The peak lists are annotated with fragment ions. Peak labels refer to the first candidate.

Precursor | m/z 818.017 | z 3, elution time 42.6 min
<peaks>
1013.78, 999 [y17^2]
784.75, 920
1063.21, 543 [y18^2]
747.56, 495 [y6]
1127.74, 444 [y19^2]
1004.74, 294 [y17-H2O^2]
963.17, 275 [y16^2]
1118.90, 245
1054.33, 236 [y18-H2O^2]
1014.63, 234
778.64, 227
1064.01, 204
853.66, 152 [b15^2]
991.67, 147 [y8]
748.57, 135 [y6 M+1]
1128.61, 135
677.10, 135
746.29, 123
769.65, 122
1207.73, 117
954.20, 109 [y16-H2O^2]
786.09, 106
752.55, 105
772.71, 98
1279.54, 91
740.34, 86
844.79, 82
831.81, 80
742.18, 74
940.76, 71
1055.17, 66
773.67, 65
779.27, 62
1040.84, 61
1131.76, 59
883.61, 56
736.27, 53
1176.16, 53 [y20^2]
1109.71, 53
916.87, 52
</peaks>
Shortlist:
- TPEVTC(cam)VVVDVSHEDPEVQFK + a calcium ion in place of two protons (+37.947 Da) (site open): 0.40

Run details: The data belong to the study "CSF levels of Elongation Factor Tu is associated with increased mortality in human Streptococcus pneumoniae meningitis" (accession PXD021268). The sample originates from Homo sapiens. Sample details: material: cerebrospinal fluid; clinical group: pneumococcal meningitis; time: hospital admission, before antibiotics. Digestion: trypsin. Instrument and fragmentation method: LTQ Orbitrap, CID. Expect fragment mass errors of up to 0.5 m/z.